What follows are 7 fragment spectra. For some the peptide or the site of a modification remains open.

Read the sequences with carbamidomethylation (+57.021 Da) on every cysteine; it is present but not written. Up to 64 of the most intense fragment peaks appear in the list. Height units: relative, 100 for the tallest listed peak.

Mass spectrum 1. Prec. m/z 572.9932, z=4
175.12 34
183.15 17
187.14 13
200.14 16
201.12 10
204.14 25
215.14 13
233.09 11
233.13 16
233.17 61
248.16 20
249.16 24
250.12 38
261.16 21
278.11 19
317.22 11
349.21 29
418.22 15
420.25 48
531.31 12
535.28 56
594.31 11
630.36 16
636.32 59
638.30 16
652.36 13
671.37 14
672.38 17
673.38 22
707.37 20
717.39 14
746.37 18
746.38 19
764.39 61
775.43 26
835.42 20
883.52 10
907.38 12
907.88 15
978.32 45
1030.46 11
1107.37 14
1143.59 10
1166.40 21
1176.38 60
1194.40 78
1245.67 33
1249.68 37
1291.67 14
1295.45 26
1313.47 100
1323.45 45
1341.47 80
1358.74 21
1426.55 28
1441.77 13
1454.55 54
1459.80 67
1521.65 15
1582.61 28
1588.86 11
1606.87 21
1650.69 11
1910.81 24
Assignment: NYTPYEGDESFLAGATDATTK + a calcium ion in place of two protons (+37.947 Da) (site open) - fairly confident, 90%
Ions assigned:
175.12 34 ?
183.15 17 ?
187.14 13 ?
200.14 16 ?
201.12 10 ?
204.14 25 ?
215.14 13 ?
233.09 11 ?
233.13 16 ?
233.17 61 internal FL-CO
248.16 20 y_2
249.16 24 ?
250.12 38 a_2
261.16 21 internal FL
278.11 19 b_2
317.22 11 ?
349.21 29 y_3
418.22 15 ?
420.25 48 y_4
531.31 12 ?
535.28 56 y_5
594.31 11 ?
630.36 16 ?
636.32 59 y_6
638.30 16 ?
652.36 13 ?
671.37 14 ?
672.38 17 ?
673.38 22 ?
707.37 20 y_7
717.39 14 ?
746.37 18 y_8-H2O
746.38 19 ?
764.39 61 y_8
775.43 26 ?
835.42 20 y_9
883.52 10 ?
907.38 12 y_17²⁺
907.88 15 y_17²⁺ M+1
978.32 45 b_8
1030.46 11 ?
1107.37 14 b_9
1143.59 10 ?
1166.40 21 a_10
1176.38 60 b_10-H2O
1194.40 78 b_10
1245.67 33 ?
1249.68 37 ?
1291.67 14 ?
1295.45 26 ?
1313.47 100 a_11
1323.45 45 b_11-H2O
1341.47 80 b_11
1358.74 21 ?
1426.55 28 a_12
1441.77 13 ?
1454.55 54 b_12
1459.80 67 ?
1521.65 15 y_15
1582.61 28 b_14
1588.86 11 ?
1606.87 21 ?
1650.69 11 y_16
1910.81 24 y_18

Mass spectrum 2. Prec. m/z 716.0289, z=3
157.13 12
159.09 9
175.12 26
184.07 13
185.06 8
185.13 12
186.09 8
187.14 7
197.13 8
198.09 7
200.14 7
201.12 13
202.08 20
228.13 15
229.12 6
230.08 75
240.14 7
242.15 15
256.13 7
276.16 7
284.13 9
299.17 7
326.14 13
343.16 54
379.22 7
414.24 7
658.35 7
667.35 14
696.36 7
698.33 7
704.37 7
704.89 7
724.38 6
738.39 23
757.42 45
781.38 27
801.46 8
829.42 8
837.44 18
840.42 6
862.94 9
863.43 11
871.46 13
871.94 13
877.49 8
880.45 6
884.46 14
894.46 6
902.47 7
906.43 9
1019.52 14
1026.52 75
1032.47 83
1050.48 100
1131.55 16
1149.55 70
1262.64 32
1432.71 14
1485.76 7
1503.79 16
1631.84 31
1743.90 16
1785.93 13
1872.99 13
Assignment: NDLQGATLAIVPGDPERVEK with an aluminium ion in place of three protons (+23.958 Da) (unlocalised) - tentative, 40% / something else - tentative, 60%
Ions assigned:
157.13 12 internal LA-CO
159.09 9 ?
175.12 26 ?
184.07 13 ?
185.06 8 ?
185.13 12 internal LA
186.09 8 internal QG
187.14 7 ?
197.13 8 internal VP
198.09 7 ?
200.14 7 ?
201.12 13 internal DL-CO
202.08 20 a_2
228.13 15 ?
229.12 6 internal DL
230.08 75 b_2
240.14 7 ?
242.15 15 internal LQ
256.13 7 ?
276.16 7 y_2
284.13 9 ?
299.17 7 internal LQG
326.14 13 b_3-NH3
343.16 54 b_3
379.22 7 y_6²⁺
414.24 7 ?
658.35 7 y_12-H2O²⁺
667.35 14 y_12²⁺
696.36 7 ?
698.33 7 ?
704.37 7 ?
704.89 7 ?
724.38 6 ?
738.39 23 ?
757.42 45 y_6
781.38 27 ?
801.46 8 ?
829.42 8 y_16-H2O²⁺
837.44 18 ?
840.42 6 ?
862.94 9 ?
863.43 11 ?
871.46 13 ?
871.94 13 ?
877.49 8 ?
880.45 6 ?
884.46 14 b_9
894.46 6 ?
902.47 7 y_17²⁺
906.43 9 ?
1019.52 14 ?
1026.52 75 ?
1032.47 83 y_9-H2O
1050.48 100 y_9
1131.55 16 y_10-H2O
1149.55 70 y_10
1262.64 32 y_11
1432.71 14 ?
1485.76 7 ?
1503.79 16 ?
1631.84 31 ?
1743.90 16 ?
1785.93 13 y_17-H2O
1872.99 13 ?

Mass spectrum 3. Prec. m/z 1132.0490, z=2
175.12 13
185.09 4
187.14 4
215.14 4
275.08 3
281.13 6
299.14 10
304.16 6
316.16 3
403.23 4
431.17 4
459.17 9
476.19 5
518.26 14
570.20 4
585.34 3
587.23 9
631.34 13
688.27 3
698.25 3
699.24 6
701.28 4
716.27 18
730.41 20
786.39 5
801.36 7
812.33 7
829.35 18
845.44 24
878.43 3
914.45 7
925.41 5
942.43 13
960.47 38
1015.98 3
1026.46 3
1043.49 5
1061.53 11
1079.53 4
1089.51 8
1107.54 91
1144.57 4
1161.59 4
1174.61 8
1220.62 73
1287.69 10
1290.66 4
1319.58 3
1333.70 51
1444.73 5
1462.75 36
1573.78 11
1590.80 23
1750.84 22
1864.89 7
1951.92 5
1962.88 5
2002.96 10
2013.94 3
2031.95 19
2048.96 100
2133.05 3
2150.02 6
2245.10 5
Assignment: LTPSNCQELLFDDVLS[+27.9949]VER - fairly confident, 90%
Modifications: formylation on S16
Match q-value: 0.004
Ions assigned:
175.12 13 y_1
185.09 4 internal PS
187.14 4 a_2
215.14 4 b_2
275.08 3 internal NC
281.13 6 internal PSN-H2O
299.14 10 internal PSN
304.16 6 y_2
316.16 3 ?
403.23 4 y_3
431.17 4 ?
459.17 9 internal PSNC
476.19 5 ?
518.26 14 y_4
570.20 4 ?
585.34 3 ?
587.23 9 internal PSNCQ
631.34 13 y_5
688.27 3 ?
698.25 3 ?
699.24 6 ?
701.28 4 ?
716.27 18 internal PSNCQE
730.41 20 y_6
786.39 5 ?
801.36 7 b_7
812.33 7 ?
829.35 18 ?
845.44 24 y_7
878.43 3 ?
914.45 7 ?
925.41 5 ?
942.43 13 ?
960.47 38 y_8
1015.98 3 y_17-H2O²⁺
1026.46 3 b_9-NH3
1043.49 5 b_9
1061.53 11 ?
1079.53 4 ?
1089.51 8 ?
1107.54 91 y_9
1144.57 4 ?
1161.59 4 ?
1174.61 8 ?
1220.62 73 y_10
1287.69 10 ?
1290.66 4 ?
1319.58 3 ?
1333.70 51 y_11
1444.73 5 y_12-H2O
1462.75 36 y_12
1573.78 11 y_13-NH3
1590.80 23 y_13
1750.84 22 y_14
1864.89 7 y_15
1951.92 5 y_16
1962.88 5 ?
2002.96 10 ?
2013.94 3 ?
2031.95 19 y_17-NH3
2048.96 100 y_17
2133.05 3 ?
2150.02 6 y_18
2245.10 5 ?

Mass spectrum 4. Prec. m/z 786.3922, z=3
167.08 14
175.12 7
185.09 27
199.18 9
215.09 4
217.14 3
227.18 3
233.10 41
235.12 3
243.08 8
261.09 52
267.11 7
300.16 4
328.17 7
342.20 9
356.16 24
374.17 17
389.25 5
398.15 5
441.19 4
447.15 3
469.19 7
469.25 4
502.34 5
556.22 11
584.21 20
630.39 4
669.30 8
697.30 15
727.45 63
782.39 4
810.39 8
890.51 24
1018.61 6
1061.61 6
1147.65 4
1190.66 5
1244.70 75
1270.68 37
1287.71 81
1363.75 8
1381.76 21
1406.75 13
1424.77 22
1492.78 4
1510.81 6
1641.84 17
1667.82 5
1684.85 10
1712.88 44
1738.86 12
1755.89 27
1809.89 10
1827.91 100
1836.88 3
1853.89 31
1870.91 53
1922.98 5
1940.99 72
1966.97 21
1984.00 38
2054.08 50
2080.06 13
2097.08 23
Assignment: EMLLDAMEHPEK[+43.0058]YPQLTIR - leaning, 75% / something else - doubtful, 25%
Ions assigned:
167.08 14 ?
175.12 7 y_1
185.09 27 ?
199.18 9 internal LL-CO
215.09 4 ?
217.14 3 ?
227.18 3 internal LL
233.10 41 a_2
235.12 3 internal HP
243.08 8 b_2-H2O
261.09 52 b_2
267.11 7 internal EH
300.16 4 internal LDA
328.17 7 ?
342.20 9 internal LLD
356.16 24 b_3-H2O
374.17 17 b_3
389.25 5 y_3
398.15 5 internal MEH
441.19 4 ?
447.15 3 internal DAME
469.19 7 internal AMEH
469.25 4 b_4-H2O
502.34 5 y_4
556.22 11 ?
584.21 20 ?
630.39 4 y_5
669.30 8 ?
697.30 15 ?
727.45 63 y_6
782.39 4 ?
810.39 8 ?
890.51 24 y_7
1018.61 6 ?
1061.61 6 y_8
1147.65 4 ?
1190.66 5 y_9
1244.70 75 ?
1270.68 37 y_10-NH3
1287.71 81 y_10
1363.75 8 ?
1381.76 21 ?
1406.75 13 y_11-H2O
1424.77 22 y_11
1492.78 4 ?
1510.81 6 ?
1641.84 17 ?
1667.82 5 y_13-NH3
1684.85 10 y_13
1712.88 44 ?
1738.86 12 y_14-NH3
1755.89 27 y_14
1809.89 10 ?
1827.91 100 ?
1836.88 3 ?
1853.89 31 y_15-NH3
1870.91 53 y_15
1922.98 5 ?
1940.99 72 ?
1966.97 21 y_16-NH3
1984.00 38 y_16
2054.08 50 ?
2080.06 13 y_17-NH3
2097.08 23 y_17

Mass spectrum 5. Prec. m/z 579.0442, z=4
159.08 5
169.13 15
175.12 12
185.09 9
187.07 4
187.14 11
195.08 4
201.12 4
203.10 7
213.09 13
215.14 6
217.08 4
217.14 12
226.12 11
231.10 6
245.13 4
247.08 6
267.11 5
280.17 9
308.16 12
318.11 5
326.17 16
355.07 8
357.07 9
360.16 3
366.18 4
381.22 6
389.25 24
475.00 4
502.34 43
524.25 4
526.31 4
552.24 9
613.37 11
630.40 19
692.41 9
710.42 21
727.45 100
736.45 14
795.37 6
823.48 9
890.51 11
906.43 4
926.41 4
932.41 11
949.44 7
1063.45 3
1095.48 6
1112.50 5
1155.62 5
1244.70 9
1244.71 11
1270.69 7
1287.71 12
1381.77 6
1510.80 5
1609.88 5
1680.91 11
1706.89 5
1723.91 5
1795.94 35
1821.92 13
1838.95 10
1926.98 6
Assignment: ETLMDAVEHPEK[+43.0058]YPQLTIR - doubtful, 35% / something else - leaning, 65%
Ions assigned:
159.08 5 internal DA-CO
169.13 15 ?
175.12 12 y_1
185.09 9 ?
187.07 4 internal DA
187.14 11 internal TL-CO
195.08 4 ?
201.12 4 ?
203.10 7 a_2
213.09 13 b_2-H2O
215.14 6 internal TL
217.08 4 ?
217.14 12 internal LM-CO
226.12 11 internal PQ
231.10 6 b_2
245.13 4 internal LM
247.08 6 internal MD
267.11 5 internal EH
280.17 9 ?
308.16 12 ?
318.11 5 internal MDA
326.17 16 b_3-H2O
355.07 8 ?
357.07 9 ?
360.16 3 internal LMD
366.18 4 internal VEH
381.22 6 ?
389.25 24 y_3
475.00 4 ?
502.34 43 y_4
524.25 4 ?
526.31 4 ?
552.24 9 ?
613.37 11 y_5-NH3
630.40 19 y_5
692.41 9 ?
710.42 21 y_6-NH3
727.45 100 y_6
736.45 14 ?
795.37 6 ?
823.48 9 ?
890.51 11 y_7
906.43 4 ?
926.41 4 ?
932.41 11 ?
949.44 7 ?
1063.45 3 ?
1095.48 6 ?
1112.50 5 ?
1155.62 5 ?
1244.70 9 ?
1244.71 11 ?
1270.69 7 y_10-NH3
1287.71 12 y_10
1381.77 6 ?
1510.80 5 ?
1609.88 5 ?
1680.91 11 ?
1706.89 5 y_14-NH3
1723.91 5 y_14
1795.94 35 ?
1821.92 13 y_15-NH3
1838.95 10 y_15
1926.98 6 ?

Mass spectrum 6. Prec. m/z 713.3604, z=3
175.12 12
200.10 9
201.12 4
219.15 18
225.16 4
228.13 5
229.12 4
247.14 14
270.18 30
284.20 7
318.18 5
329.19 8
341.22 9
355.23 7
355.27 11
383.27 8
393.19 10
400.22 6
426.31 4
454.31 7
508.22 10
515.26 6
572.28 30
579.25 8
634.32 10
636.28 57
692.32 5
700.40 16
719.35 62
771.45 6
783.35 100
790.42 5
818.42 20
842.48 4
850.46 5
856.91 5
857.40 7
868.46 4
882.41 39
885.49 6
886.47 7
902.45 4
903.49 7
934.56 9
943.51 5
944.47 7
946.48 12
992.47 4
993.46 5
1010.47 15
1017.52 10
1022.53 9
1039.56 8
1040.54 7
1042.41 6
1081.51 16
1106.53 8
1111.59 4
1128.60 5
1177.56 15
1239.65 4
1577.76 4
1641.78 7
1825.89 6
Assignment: VGLIAGSGGSSK[+43.0058]AQVFGADAM[+15.9949]R - fairly confident, 90%
Modifications: carbamylation on K12 and oxidation on M21
Ions assigned:
175.12 12 y_1
200.10 9 internal AQ
201.12 4 ?
219.15 18 internal VF-CO
225.16 4 ?
228.13 5 internal QV
229.12 4 ?
247.14 14 internal VF
270.18 30 b_3
284.20 7 internal GLI
318.18 5 ?
329.19 8 y_3-CH4SO
341.22 9 ?
355.23 7 internal GLIA
355.27 11 a_4
383.27 8 b_4
393.19 10 y_3
400.22 6 ?
426.31 4 ?
454.31 7 b_5
508.22 10 y_4
515.26 6 y_5-CH4SO
572.28 30 y_6-CH4SO
579.25 8 y_5
634.32 10 ?
636.28 57 y_6
692.32 5 ?
700.40 16 ?
719.35 62 y_7-CH4SO
771.45 6 ?
783.35 100 y_7
790.42 5 ?
818.42 20 y_8-CH4SO
842.48 4 ?
850.46 5 ?
856.91 5 ?
857.40 7 ?
868.46 4 b_11-H2O
882.41 39 y_8
885.49 6 ?
886.47 7 b_11
902.45 4 ?
903.49 7 ?
934.56 9 ?
943.51 5 ?
944.47 7 ?
946.48 12 y_9-CH4SO
992.47 4 y_9-H2O
993.46 5 y_9-NH3
1010.47 15 y_9
1017.52 10 y_10-CH4SO
1022.53 9 ?
1039.56 8 b_12-H2O
1040.54 7 b_12-NH3
1042.41 6 ?
1081.51 16 y_10
1106.53 8 ?
1111.59 4 ?
1128.60 5 b_13
1177.56 15 ?
1239.65 4 b_14-NH3
1577.76 4 ?
1641.78 7 ?
1825.89 6 ?

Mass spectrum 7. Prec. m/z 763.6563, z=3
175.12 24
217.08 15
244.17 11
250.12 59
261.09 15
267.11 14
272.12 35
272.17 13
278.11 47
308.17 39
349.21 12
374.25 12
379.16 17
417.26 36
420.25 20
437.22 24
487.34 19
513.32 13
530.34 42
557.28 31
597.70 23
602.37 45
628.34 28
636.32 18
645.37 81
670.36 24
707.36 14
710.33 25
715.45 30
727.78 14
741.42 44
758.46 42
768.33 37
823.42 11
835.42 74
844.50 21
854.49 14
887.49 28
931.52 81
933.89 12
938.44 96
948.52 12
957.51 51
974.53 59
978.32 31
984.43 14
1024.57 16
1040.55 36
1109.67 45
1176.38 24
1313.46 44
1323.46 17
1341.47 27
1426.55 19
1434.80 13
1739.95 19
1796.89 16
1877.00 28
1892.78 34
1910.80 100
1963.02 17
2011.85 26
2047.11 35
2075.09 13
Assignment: NYTPYEGDESFLAGATDATTK plus a calcium ion in place of two protons (+37.947 Da), site not determined - fairly confident, 90%
Ions assigned:
175.12 24 ?
217.08 15 ?
244.17 11 ?
250.12 59 a_2
261.09 15 b_2-NH3
267.11 14 ?
272.12 35 ?
272.17 13 ?
278.11 47 b_2
308.17 39 ?
349.21 12 y_3
374.25 12 ?
379.16 17 b_3
417.26 36 ?
420.25 20 y_4
437.22 24 ?
487.34 19 ?
513.32 13 ?
530.34 42 ?
557.28 31 ?
597.70 23 ?
602.37 45 ?
628.34 28 ?
636.32 18 y_6
645.37 81 ?
670.36 24 ?
707.36 14 y_7
710.33 25 ?
715.45 30 ?
727.78 14 ?
741.42 44 ?
758.46 42 ?
768.33 37 ?
823.42 11 ?
835.42 74 y_9
844.50 21 ?
854.49 14 ?
887.49 28 ?
931.52 81 ?
933.89 12 ?
938.44 96 ?
948.52 12 ?
957.51 51 ?
974.53 59 ?
978.32 31 b_8
984.43 14 ?
1024.57 16 ?
1040.55 36 ?
1109.67 45 ?
1176.38 24 b_10-H2O
1313.46 44 a_11
1323.46 17 b_11-H2O
1341.47 27 b_11
1426.55 19 ?
1434.80 13 ?
1739.95 19 ?
1796.89 16 ?
1877.00 28 ?
1892.78 34 y_18-H2O
1910.80 100 y_18
1963.02 17 ?
2011.85 26 y_19
2047.11 35 ?
2075.09 13 ?

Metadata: The sample was taken from Enterobacter cloacae. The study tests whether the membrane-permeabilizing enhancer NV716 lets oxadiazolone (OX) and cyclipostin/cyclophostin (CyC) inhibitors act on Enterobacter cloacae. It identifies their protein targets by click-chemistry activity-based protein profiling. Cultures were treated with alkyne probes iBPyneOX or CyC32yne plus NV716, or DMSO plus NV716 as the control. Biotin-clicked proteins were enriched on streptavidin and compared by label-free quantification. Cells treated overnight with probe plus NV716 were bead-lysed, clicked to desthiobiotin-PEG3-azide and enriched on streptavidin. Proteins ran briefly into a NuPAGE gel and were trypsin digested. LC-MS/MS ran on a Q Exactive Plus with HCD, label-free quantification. enzyme=trypsin. Analysis was carried out on Q Exactive Plus. The peak lists were processed by MaxQuant, which moves fragments of known charge to their 1+ m/z.